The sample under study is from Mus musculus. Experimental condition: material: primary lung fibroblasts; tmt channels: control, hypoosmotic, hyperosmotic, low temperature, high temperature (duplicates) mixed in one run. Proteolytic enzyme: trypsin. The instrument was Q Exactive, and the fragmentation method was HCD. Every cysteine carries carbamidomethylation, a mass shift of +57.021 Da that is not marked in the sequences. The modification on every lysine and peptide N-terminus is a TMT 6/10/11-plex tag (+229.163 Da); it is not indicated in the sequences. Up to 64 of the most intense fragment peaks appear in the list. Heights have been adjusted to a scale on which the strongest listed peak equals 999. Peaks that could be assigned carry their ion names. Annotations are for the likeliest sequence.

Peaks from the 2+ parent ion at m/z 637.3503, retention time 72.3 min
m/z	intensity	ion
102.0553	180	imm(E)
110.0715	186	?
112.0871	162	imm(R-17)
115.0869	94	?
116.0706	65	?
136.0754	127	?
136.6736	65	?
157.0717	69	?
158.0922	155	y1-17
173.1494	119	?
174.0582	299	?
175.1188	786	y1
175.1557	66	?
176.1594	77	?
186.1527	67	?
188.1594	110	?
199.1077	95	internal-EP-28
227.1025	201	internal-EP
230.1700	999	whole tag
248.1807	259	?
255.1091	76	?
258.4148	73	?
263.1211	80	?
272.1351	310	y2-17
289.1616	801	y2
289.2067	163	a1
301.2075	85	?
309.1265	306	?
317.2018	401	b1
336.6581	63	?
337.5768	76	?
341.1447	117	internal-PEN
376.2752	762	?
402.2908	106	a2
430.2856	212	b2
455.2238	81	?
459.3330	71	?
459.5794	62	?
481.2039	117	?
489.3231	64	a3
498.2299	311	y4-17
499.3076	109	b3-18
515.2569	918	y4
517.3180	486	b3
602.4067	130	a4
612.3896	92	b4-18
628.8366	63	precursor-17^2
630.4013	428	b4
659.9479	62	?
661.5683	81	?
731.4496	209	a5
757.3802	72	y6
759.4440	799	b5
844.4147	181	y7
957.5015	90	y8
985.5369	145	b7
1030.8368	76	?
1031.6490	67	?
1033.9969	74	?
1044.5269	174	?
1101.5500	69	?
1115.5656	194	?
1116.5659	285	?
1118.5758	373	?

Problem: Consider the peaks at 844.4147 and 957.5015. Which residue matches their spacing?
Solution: A difference of 113.0868 is observed; it matches leucine or isoleucine (L/I), residue mass 113.0841.

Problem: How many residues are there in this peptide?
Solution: It contains 9 residues.

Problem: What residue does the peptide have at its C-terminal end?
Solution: The residue is arginine (R).

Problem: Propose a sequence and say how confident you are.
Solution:
1. SLSLEPENR | near certain

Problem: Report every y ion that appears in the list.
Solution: y1, y2, y4, y6, y7 and y8.

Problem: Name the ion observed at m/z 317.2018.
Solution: The peak at m/z 317.2018 is the ion b1, which here means the first residue (S), charge 1+.